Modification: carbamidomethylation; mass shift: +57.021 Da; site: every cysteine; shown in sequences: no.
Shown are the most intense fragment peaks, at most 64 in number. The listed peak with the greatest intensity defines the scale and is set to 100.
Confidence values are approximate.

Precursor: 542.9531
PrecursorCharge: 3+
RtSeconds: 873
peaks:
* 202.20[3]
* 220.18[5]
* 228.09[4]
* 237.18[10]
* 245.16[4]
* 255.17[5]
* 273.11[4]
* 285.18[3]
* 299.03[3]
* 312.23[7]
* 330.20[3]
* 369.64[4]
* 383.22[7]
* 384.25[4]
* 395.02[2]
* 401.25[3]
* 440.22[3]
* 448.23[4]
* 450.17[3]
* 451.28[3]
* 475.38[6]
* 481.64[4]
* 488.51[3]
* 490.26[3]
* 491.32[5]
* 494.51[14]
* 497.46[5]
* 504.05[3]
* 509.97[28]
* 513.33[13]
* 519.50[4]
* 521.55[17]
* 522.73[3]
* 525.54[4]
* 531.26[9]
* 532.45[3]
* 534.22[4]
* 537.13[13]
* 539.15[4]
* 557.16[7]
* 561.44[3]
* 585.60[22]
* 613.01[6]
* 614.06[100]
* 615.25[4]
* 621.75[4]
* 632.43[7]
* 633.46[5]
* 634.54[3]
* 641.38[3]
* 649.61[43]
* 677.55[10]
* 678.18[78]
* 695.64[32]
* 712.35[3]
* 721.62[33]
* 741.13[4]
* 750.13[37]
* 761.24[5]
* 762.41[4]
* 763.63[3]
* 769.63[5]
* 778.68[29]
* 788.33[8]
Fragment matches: y13²⁺ (614.06), y15²⁺ or b17²⁺ (678.18), y14²⁺ (649.61), y17²⁺ (750.13), y16²⁺ (721.62), y18²⁺ (778.68), y12²⁺ (585.60), y10²⁺ (521.55), y17-H2O³⁺ (494.51), p-H2O³⁺ (537.13), b4 (273.11), b5 (330.20), b6 (401.25)
Call: AGGSGAGGAPRPPPPAGPR (99%)
Mods: none | Elemental formula: C69H111N25O21 | Intensity explained: 58% | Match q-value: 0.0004 | Protein match: Thioredoxin domain-containing protein (CELE_Y55F3AR.2, Q9N357) | Location: 224-242 | Species: Caenorhabditis elegans | Observed mass: 1625.837 Da | Order not fixed by the main ion series: G8-A9, P10-R19

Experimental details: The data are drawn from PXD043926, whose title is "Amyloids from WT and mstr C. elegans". Source species: Caenorhabditis elegans. The study profiles the amyloid proteome of Caenorhabditis elegans, comparing wild-type (N2) worms with an mstr strain. Amyloids were enriched from young adult worms and analysed by bottom-up proteomics. Sample conditions: strain: N2; genotype: wild type; material: whole worms; time: young adult; extract: amyloid enrichment (water-recovered, NaCl-precipitated insoluble fraction). Digested with trypsin. Run on Orbitrap Fusion Lumos, fragmented with HCD. Expect fragment mass errors of up to 0.5 m/z.